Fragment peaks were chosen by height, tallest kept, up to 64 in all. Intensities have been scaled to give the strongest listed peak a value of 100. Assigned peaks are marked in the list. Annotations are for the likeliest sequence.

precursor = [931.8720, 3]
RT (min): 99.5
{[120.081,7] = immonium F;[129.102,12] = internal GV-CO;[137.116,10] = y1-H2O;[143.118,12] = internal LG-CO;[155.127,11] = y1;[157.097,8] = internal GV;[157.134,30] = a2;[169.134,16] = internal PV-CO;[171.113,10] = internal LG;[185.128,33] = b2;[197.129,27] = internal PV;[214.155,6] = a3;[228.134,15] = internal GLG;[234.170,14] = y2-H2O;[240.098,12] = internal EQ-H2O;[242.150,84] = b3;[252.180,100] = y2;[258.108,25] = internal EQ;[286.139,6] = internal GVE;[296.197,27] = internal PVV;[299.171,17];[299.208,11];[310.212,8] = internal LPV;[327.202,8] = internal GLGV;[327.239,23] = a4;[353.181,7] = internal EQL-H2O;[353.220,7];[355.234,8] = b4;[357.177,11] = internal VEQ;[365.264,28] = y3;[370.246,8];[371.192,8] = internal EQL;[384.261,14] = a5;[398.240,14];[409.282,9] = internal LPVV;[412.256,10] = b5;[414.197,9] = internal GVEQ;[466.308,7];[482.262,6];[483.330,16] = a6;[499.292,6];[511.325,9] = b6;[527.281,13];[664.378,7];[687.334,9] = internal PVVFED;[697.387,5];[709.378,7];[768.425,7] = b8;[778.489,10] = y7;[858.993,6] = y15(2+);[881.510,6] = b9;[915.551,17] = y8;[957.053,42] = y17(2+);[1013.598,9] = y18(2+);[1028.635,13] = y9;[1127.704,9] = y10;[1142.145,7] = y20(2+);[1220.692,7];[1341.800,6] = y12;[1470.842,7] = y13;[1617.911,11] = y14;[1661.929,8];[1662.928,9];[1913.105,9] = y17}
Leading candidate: ALGLGVEQLPVVFEDVVLHQATILPK[+8.0142]
Probability correct: 99%
Mods: a heavy SILAC label on K26 | Calculated monoisotopic mass: 2792.5932 Da | Mass error: +0.4 ppm | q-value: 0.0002 | Protein: Fatty acid synthase (FASN, P49327) | Species: Homo sapiens | Observed mass: 2792.594 Da | Order not fixed by the main ion series: A1-L2, E7-Q8, P10-V11, D15-V16, Q20-I23

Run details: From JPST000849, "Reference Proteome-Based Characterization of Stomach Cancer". Sample from Homo sapiens. Sample conditions: strain: SNU-1; material: cells; health: stomach cancer; fraction: fraction 7. The proteins were cleaved with trypsin. Spectra were acquired by HCD fragmentation; the instrument was Q Exactive.